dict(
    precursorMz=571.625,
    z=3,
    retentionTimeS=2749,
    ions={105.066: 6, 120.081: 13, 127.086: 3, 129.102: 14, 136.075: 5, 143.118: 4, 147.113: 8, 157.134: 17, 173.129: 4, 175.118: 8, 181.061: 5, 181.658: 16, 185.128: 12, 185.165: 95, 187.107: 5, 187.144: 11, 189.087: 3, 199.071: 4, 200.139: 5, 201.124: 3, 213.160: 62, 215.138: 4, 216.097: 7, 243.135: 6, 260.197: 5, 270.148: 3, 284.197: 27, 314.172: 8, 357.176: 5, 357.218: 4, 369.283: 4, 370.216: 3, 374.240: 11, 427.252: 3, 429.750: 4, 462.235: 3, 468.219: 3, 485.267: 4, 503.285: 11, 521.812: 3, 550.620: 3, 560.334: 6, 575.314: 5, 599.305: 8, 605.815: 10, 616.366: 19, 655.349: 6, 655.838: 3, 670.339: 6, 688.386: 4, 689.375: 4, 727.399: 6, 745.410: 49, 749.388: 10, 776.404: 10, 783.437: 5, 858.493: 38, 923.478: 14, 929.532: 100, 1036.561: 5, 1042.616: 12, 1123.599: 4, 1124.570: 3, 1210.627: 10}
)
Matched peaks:
ion	m/z
F immonium	120.081
y1	175.118
b2-17	199.071
b2	216.097
y7^2	462.235
y4	560.334
y10^2	605.815
y11^2	655.349
y5	689.375
y13^2	749.388
y6	776.404
y7	923.478
y8	1036.561
y9	1123.599
y10	1210.627
Candidates:
#1 SQSTVSSIFSEAWKR | 90%
Modifications: none
Formula: C75H117N21O25
Intensity explained: 15%
Bond coverage: 10 of 14
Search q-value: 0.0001
Protein match: Ras association (RalGDS/AF-6) and pleckstrin homology domains 1 (Raph1, F2Z3U3)
Taxon: Mus musculus
Neutral mass: 1711.853 Da
Order not fixed by the main ion series: S1-Q2, S3-T4, A12-K14
Further peaks fit a co-eluting peptide: VLAIELENLK, charge 2, m/z 571.35; its peaks: y1 147.113, b2 213.160, y2 260.197, b3 284.197, y3 374.240, y4 503.285, y5 616.366, y6 745.410, y7 858.493, y8 929.532, y9 1042.616

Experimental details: organism=Mus musculus. The sample: material: keratinocytes; genotype: Cre-inducible TurboID-MAP3K1 transgenic. The digest was prepared with trypsin. The mass spectrometer used was Orbitrap Eclipse, with HCD as the fragmentation method.